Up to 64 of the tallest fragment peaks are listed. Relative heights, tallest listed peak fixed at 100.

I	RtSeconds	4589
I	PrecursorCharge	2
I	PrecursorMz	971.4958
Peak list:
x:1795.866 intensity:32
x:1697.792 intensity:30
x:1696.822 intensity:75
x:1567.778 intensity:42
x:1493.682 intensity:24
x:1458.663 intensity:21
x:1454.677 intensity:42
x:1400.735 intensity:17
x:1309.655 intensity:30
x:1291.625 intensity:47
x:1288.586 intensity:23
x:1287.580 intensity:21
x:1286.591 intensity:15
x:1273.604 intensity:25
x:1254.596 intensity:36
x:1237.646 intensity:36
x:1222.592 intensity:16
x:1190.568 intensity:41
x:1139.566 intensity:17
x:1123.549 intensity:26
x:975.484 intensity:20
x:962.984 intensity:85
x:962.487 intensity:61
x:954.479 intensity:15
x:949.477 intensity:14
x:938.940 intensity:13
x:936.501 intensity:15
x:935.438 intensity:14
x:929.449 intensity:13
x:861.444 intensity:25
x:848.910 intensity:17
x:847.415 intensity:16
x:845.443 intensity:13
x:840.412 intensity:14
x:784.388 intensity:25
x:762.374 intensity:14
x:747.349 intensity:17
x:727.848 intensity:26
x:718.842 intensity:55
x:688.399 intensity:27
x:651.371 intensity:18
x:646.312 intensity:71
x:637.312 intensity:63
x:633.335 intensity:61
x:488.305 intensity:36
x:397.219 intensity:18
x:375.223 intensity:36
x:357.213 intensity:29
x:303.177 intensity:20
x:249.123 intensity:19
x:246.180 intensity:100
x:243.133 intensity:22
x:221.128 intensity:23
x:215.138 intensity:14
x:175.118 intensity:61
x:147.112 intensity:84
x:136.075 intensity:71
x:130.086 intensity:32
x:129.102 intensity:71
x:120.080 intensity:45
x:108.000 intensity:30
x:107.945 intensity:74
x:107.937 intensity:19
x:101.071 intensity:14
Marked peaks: 147.112 y(1); 246.180 y(2); 375.223 y(3); 488.305 y(4); 651.371 y(5); 1309.655 y(11); 633.335 b(5); 762.374 b(6); 861.444 b(7); 975.484 b(8); 1190.568 b(10); 1291.625 b(11); 646.312 b(11)^2; 1454.677 b(12); 727.848 b(12)^2; 1567.778 b(13); 784.388 b(13)^2; 1696.822 b(14); 848.910 b(14)^2; 1795.866 b(15); 129.102 y(1)-18; 130.086 y(1)-17; 357.213 y(3)-18; 1273.604 b(11)-18; 637.312 b(11)-18^2; 718.842 b(12)-18^2; 962.487 precursor-18^2; 962.984 precursor-17^2; 215.138 LT internal; 221.128 TF-28 internal; 243.133 LE internal; 249.123 TF internal; 101.071 immonium Q; 120.080 immonium F; 136.075 immonium Y
Sequence: RLTFDEVNSQTYLEVK
Certainty: very strong
Formula: C86H136N22O29 | Calculated monoisotopic mass: 1940.9844 Da | Precursor mass error: -3.8 ppm | Intensity explained: 69% | From protein: 33 kDa subunit of oxygen evolving system of photosystem II (AXG93_4295s1910, A0A176WD99) | Taxon: Marchantia polymorpha | Neutral mass: 1940.977 Da | Residues whose order the peaks leave open: R1-D5, S9-Q10

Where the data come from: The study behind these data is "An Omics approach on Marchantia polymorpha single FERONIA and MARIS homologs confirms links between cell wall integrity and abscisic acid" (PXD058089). The biological material was derived from Marchantia polymorpha. For digestion, trypsin was used. Instrument: Q Exactive Plus (fragmentation by HCD).